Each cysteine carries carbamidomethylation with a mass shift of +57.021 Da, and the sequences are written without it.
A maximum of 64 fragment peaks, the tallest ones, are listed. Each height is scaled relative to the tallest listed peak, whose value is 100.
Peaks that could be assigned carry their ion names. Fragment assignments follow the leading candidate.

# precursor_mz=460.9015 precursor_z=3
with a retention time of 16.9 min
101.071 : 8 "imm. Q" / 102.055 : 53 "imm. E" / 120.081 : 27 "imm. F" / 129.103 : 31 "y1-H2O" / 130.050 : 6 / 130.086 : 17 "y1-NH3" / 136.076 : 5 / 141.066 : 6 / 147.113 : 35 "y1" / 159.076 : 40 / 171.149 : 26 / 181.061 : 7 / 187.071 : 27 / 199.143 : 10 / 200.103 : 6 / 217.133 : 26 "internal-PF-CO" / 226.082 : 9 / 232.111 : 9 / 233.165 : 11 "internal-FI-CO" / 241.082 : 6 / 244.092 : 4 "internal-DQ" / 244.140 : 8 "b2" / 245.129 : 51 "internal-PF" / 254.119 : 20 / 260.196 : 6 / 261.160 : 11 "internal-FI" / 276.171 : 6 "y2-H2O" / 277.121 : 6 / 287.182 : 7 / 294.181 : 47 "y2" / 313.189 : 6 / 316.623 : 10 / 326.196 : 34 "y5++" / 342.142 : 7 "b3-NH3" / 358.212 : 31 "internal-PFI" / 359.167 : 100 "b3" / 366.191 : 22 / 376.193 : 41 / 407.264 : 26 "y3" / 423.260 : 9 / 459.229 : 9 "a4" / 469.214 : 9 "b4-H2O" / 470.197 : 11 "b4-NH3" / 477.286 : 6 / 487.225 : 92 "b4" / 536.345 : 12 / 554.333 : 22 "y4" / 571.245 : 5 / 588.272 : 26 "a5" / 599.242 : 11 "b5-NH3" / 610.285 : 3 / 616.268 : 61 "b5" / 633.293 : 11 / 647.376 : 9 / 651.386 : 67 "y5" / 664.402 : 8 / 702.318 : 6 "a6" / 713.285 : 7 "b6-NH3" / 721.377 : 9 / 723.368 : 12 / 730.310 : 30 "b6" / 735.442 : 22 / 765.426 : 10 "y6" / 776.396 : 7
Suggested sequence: RSDQENPFIFK [0.99]
Mass error: -0.5 ppm; Matched intensity: 70%; Observed mass: 1379.683 Da; Specificity: one end was not made by the enzyme; Stretches of unproven order: R1-S2

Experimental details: Protease used: trypsin. Peptides were fragmented with HCD and the spectra were recorded on Q Exactive HF.